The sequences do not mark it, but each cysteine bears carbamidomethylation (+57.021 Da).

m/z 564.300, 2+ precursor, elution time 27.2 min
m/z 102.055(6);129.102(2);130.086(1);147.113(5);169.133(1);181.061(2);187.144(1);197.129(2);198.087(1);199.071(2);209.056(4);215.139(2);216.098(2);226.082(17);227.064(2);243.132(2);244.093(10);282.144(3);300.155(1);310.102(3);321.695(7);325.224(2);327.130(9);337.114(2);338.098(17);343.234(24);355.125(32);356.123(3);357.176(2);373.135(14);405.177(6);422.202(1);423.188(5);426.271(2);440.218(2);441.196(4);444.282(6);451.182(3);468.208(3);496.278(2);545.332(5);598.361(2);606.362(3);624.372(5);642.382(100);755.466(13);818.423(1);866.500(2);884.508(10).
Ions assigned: 147.113 y1, 343.234 y3, 444.282 y4, 545.332 y5, 642.382 y6, 321.695 y6 2+, 755.466 y7, 884.508 y8, 244.093 b2, 373.135 b3, 129.102 y1-H2O, 130.086 y1-NH3, 325.224 y3-H2O, 426.271 y4-H2O, 624.372 y6-H2O, 866.500 y8-H2O, 226.082 b2-H2O, 227.064 b2-NH3, 355.125 b3-H2O, 468.208 b4-H2O, 102.055 a1, 216.098 a2, 169.133 int PV-CO, 197.129 int PV, 215.139 int EL-CO, 243.132 int EL, 282.144 int PTT-H2O, 300.155 int PTT, 357.176 int NEL, 496.278 int PTTPV
Top candidate: ENELPTTPVK (0.99)
Modified residues: none | Molecular formula: C49H82N12O18 | Theoretical neutral mass: 1126.5870 Da | Precursor neutral mass: 1126.585 Da

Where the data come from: Fragmented using HCD. These are synthetic peptides, not a digest.